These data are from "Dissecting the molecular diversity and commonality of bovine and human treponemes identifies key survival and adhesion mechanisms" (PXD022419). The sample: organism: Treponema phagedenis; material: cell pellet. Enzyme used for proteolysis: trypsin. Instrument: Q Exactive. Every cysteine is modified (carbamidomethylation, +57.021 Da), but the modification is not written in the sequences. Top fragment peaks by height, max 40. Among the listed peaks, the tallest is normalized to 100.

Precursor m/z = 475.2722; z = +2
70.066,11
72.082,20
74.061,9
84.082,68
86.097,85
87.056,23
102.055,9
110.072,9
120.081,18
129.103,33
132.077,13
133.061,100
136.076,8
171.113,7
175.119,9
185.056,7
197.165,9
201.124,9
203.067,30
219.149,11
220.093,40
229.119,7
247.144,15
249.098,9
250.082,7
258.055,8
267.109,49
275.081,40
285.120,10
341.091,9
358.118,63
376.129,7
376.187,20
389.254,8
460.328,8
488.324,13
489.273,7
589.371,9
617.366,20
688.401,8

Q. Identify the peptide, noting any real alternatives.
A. KIFVELSN (confident, 99%)

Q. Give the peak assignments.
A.
| m/z | ion |
|---|---|
| 133.06 | y1 |
| 86.10 | Imm-L/I |
| 84.08 | Imm-K-NH3 |
| 220.09 | y2 |
| 203.07 | y2-NH3 |
| 87.06 | Imm-N |
| 376.19 | int. FVE |
| 72.08 | Imm-V |
| 617.37 | b5 |
| 120.08 | Imm-F |
| 488.32 | b4 |
| 102.06 | Imm-E |
| 589.37 | a5 |
| 460.33 | a4 |
| 389.25 | b3 |
| 489.27 | int. IFVE |

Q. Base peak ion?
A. The signal at m/z 133.061 is annotated y1: the last residue (N), charge 1+.

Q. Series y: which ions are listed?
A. y1 and y2.